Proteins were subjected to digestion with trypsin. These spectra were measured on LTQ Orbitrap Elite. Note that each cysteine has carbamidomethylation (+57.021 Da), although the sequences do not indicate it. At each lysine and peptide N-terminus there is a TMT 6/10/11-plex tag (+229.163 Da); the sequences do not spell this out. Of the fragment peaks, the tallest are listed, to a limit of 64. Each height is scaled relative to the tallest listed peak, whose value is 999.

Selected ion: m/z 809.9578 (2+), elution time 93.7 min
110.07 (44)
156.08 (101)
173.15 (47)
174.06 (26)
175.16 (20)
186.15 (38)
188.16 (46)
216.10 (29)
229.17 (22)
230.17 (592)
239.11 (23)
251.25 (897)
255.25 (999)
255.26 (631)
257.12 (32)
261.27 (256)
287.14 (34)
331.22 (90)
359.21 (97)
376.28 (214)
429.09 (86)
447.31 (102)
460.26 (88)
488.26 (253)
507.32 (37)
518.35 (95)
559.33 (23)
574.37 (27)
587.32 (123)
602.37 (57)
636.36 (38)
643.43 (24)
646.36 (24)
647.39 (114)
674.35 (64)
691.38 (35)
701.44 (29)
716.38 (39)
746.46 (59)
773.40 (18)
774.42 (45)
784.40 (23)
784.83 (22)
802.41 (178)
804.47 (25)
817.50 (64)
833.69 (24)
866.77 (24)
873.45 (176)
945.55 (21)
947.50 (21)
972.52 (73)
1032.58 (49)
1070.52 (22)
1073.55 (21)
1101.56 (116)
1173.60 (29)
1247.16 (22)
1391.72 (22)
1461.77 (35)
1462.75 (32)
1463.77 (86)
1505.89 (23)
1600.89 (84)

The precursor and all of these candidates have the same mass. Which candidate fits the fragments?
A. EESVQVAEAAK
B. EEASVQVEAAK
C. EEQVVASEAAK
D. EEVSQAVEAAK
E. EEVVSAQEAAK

D
The number of matched b and y ions is 12 for A, 10 for B, 8 for C, 16 for D and 10 for E.

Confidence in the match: almost certain, 99%
Matched peaks: 376.28 (y1) | 447.31 (y2) | 518.35 (y3) | 647.39 (y4) | 746.46 (y5) | 817.50 (y6) | 945.55 (y7) | 1032.58 (y8) | 359.21 (b1) | 488.26 (b2) | 587.32 (b3) | 674.35 (b4) | 802.41 (b5) | 873.45 (b6) | 972.52 (b7) | 1101.56 (b8) | 784.40 (b5-H2O) | 331.22 (a1) | 460.26 (a2) | 559.33 (a3) | 646.36 (a4) | 774.42 (a5) | 287.14 (SQA internal) | 230.17 (intact tag)